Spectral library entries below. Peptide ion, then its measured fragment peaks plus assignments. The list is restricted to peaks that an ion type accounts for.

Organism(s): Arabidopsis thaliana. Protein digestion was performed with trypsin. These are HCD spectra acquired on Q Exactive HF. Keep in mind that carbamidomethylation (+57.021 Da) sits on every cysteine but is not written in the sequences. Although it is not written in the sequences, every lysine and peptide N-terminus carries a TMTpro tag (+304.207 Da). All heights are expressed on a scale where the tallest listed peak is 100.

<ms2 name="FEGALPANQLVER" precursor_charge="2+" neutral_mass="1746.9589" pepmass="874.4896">
<mz_values>101.0715 120.0811 158.0925 175.1193 283.1408 304.1603 305.2142 411.1986 424.2875 452.2796 516.3095 524.2832 553.3257 581.3271 638.3487 644.3724 681.3900 709.3838 822.4690 909.4807 926.5062 990.5583 1039.5875 1167.6484 1296.6927</mz_values>
<intensity_values>21 10 13 100 19 11 67 32 21 36 11 21 10 24 19 16 17 69 79 18 72 12 16 67 37</intensity_values>
<label>"Imm-Q" "Imm-F" "y1-17" "y1" "int. PAN" "y2" "intact tag" "int. PANQ" "a1" "b1" "y4" "int. PANQL" "a2" "b2" "b3" "y5" "a4" "b4" "b5" "y8-17" "y8" "b7" "y9" "y11" "y12"</label>
</ms2>
How sure: confident, 99%

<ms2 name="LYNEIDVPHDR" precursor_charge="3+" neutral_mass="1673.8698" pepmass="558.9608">
<mz_values>102.0553 110.0716 136.0757 175.1189 197.1284 207.1236 214.1062 226.0822 229.1187 235.1191 244.0931 262.6324 278.1131 290.1454 305.2137 350.1451 390.3028 410.1776 418.2979 427.2044 507.2300 524.2571 553.3668 581.3613 623.3251 667.4100 695.4066 738.3517 796.4525 824.4461 851.4351 1052.5536</mz_values>
<intensity_values>82 6 58 64 10 8 9 6 7 28 8 22 7 13 27 6 20 11 100 21 19 96 6 48 49 12 58 54 12 48 8 11</intensity_values>
<label>"Imm-E" "Imm-H" "Imm-Y" "y1" "int. VP" "int. PH-28" "y3^2" "int. NE-18" "int. ID" "int. PH" "int. NE" "y4^2" "int. YN" "y2" "intact tag" "int. PHD" "a1" "y3-17" "b1" "y3" "y4-17" "y4" "a2" "b2" "y5" "a3" "b3" "y6" "a4" "b4" "y7" "b6"</label>
</ms2>
How sure: probable, 90%

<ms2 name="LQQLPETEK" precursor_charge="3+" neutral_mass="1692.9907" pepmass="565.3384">
<mz_values>101.0715 102.0555 305.2143 390.3034 418.2984 451.3199 546.3576 580.3632 646.4180 674.4155 681.4100 787.4990 810.4525 907.5044</mz_values>
<intensity_values>50 36 27 18 100 55 46 11 8 51 22 9 7 18</intensity_values>
<label>"Imm-Q" "Imm-E" "intact tag" "a1" "b1" "y1" "b2" "y2" "a3" "b3" "y3" "b4" "y4" "y5"</label>
</ms2>
How sure: confident, 99%

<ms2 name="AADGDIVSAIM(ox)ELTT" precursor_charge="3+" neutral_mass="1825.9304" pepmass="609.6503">
<mz_values>102.0553 120.0657 159.0761 173.0552 197.1283 203.1022 215.1381 221.1130 249.0907 259.0749 261.1266 272.1598 277.0848 305.2138 332.1639 372.1566 376.2513 390.1688 419.1946 447.2875 461.2066 562.3143 619.3364 716.3530 734.3625 819.4487 847.4459 946.5155 1015.5306</mz_values>
<intensity_values>6 16 3 2 3 8 2 8 3 4 5 6 16 4 2 2 10 14 4 9 3 11 6 2 100 4 26 4 3</intensity_values>
<label>"y1-18" "y1" "int. SA" "int. DG" "int. LT-18" "y2-18" "int. LT" "y2" "int. M(ox)E-28" "int. M(ox)E-18" "int. IM(ox)" "int. SAI" "int. M(ox)E" "intact tag" "int. AIM(ox)" "int. IM(ox)E-18" "b1" "int. IM(ox)E" "int. SAIM(ox)" "b2" "int. AIM(ox)E" "b3" "b4" "b5-18" "b5" "a6" "b6" "b7" "b8-18"</label>
</ms2>
How sure: confident, 99%

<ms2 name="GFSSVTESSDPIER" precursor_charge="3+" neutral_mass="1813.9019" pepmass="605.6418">
<mz_values>102.0553 120.0809 175.1189 305.2138 362.2356 491.2915 497.2718 509.3037 514.2978 578.3242 596.3351 665.3563 683.3666 716.3572 782.4345 803.3871 932.4266 1033.4790</mz_values>
<intensity_values>34 44 39 22 17 21 8 14 100 11 22 33 44 8 9 21 10 12</intensity_values>
<label>"Imm-E" "Imm-F" "y1" "intact tag" "b1" "b2-18" "y4-17" "b2" "y4" "b3-18" "b3" "b4-18" "b4" "y6" "b5" "y7" "y8" "y9"</label>
</ms2>
How sure: confident, 99%